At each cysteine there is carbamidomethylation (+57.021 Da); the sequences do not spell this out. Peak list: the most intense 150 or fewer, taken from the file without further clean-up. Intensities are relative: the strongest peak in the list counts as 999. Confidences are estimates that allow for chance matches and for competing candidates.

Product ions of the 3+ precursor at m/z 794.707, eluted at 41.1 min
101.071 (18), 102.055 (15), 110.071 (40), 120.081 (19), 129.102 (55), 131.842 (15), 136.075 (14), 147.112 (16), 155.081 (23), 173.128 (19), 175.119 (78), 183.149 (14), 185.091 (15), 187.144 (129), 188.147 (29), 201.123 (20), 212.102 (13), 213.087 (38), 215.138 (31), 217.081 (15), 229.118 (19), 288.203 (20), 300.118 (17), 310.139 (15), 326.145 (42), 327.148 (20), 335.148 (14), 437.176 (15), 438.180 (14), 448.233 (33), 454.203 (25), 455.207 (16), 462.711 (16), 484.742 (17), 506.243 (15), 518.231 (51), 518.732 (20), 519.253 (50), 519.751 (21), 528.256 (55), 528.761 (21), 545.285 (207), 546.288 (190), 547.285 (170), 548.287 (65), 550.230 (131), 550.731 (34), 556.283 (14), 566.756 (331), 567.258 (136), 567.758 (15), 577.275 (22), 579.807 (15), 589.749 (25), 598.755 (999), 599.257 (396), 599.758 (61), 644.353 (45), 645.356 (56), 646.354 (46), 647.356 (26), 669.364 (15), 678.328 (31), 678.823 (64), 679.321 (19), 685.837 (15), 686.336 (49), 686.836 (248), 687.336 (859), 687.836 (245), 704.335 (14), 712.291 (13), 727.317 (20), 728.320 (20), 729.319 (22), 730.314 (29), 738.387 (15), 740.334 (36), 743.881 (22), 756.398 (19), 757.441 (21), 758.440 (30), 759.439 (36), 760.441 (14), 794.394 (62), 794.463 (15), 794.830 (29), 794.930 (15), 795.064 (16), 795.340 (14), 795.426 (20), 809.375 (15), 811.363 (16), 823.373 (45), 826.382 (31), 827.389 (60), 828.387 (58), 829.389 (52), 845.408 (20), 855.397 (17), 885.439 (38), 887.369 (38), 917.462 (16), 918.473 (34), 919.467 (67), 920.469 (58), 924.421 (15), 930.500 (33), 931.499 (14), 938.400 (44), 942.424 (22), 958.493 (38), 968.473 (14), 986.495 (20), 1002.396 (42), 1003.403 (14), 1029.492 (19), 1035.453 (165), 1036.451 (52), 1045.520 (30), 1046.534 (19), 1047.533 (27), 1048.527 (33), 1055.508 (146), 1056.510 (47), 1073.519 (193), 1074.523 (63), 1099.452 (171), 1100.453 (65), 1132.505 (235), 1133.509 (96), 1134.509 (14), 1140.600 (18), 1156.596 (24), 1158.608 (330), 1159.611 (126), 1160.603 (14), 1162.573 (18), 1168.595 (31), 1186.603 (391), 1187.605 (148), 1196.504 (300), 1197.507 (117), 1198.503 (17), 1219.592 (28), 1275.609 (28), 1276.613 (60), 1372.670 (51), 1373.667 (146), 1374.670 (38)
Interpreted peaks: 175.119: y1; 288.203: y2; 448.233: y3; 577.275: y4; 740.334: y5; 887.369: y6; 1002.396: y7; 1099.452: y8; 550.230: y8²⁺; 1196.504: y9; 598.755: y9²⁺; 229.118: b2; 556.283: b5; 669.364: b6; 756.398: b7; 885.439: b8; 986.495: b9; 1073.519: b10; 1186.603: b11; 823.373: y6-CH4SO; 938.400: y7-CH4SO; 1035.453: y8-CH4SO; 518.231: y8-CH4SO²⁺; 1132.505: y9-CH4SO; 566.756: y9-CH4SO²⁺; 589.749: y9-H2O²⁺; 738.387: b7-H2O; 968.473: b9-H2O; 484.742: b9-H2O²⁺; 1055.508: b10-H2O; 528.256: b10-H2O²⁺; 1168.595: b11-H2O; 201.123: a2; 958.493: a9; 1045.520: a10; 1158.608: a11; 310.139: int. PPD; 102.055: imm E; 136.075: imm Y; 518.732: y8-CH4SO²⁺ iso1; 528.761: b10-H2O²⁺ iso1; 550.731: y8²⁺ iso1; 567.258: y9-CH4SO²⁺ iso1; 567.758: y9-CH4SO²⁺ iso2; 599.257: y9²⁺ iso1; 599.758: y9²⁺ iso2; 1003.403: y7 iso1; 1036.451: y8-CH4SO iso1; 1056.510: b10-H2O iso1; 1074.523: b10 iso1; 1100.453: y8 iso1; 1133.509: y9-CH4SO iso1; 1134.509: y9-CH4SO iso2; 1159.611: a11 iso1; 1187.605: b11 iso1; 1197.507: y9 iso1; 1198.503: y9 iso2
Proposed sequence: LDGNRISETSLPPDM(ox)YECLR
Conf.: very strong
Molecular formula: C99H160N28O36S2
Calculated monoisotopic mass: 2381.0991 Da
Share of listed intensity explained: 55%
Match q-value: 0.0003
Protein: Lumican (LUM, P51884)
Observed mass: 2381.099 Da
Order not fixed by the main ion series: L1-D2, G3-R5

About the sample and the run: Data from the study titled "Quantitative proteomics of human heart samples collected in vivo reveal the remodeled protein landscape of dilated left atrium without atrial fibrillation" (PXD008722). The sample material stems from Homo sapiens. Sample conditions: material: right atrium biopsy; clinical group: mitral valve regurgitation; fraction: 12. The enzyme used for digestion was trypsin. Instrument: Q Exactive, HCD.